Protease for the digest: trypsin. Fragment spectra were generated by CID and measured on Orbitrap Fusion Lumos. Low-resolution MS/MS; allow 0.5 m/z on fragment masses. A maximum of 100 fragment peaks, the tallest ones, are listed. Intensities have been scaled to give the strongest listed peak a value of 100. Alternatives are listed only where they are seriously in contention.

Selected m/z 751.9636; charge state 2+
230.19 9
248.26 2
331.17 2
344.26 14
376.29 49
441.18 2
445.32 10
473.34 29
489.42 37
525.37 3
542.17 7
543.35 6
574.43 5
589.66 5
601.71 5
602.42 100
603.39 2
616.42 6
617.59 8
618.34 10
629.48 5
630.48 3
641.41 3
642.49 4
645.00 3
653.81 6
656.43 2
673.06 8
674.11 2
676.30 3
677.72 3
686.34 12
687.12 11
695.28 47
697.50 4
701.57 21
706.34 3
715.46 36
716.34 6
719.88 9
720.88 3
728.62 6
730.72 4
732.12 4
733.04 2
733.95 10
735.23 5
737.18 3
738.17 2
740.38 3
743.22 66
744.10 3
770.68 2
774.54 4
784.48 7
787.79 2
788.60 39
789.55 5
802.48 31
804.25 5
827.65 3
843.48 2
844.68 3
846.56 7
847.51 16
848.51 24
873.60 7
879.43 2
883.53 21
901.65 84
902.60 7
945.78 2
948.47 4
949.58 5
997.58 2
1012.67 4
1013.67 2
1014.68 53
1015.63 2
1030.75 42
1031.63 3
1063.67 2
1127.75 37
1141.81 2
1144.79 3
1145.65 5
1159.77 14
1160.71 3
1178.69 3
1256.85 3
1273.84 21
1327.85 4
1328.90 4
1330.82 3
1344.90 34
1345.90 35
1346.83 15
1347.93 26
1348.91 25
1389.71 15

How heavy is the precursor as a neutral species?
Subtract 1.00728 from the m/z and multiply the result by 2: 1501.913 Da.

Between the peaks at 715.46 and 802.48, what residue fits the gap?
The gap comes to 87.02. The residue that fits is serine (S), residue mass 87.03.

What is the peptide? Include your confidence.
* (tmt)-NEELSVLLK(tmt) | 99%

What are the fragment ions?
602.42: y3 or b3 | 901.65: y6 | 743.22: precursor-H2O(2+) | 1014.68: b7 | 376.29: y1 | 1030.75: y7 | 788.60: y5 | 1127.75: b8 | 489.42: y2 | 715.46: b4 | 802.48: b5 | 473.34: b2 | 883.53: b6-H2O | 701.57: y4 | 1159.77: y8 | 344.26: b1 | 445.32: a2 | 902.60: y6 iso1 | 873.60: a6 | 784.48: b5-H2O | 716.34: b4 iso1 | 574.43: a3 | 789.55: y5 iso1 | 1012.67: y7-H2O | 697.50: b4-H2O | 1031.63: y7 iso1 | 1160.71: y8 iso1 | 1141.81: y8-H2O | 770.68: y5-H2O | 1015.63: b7 iso1 | 997.58: b7-NH3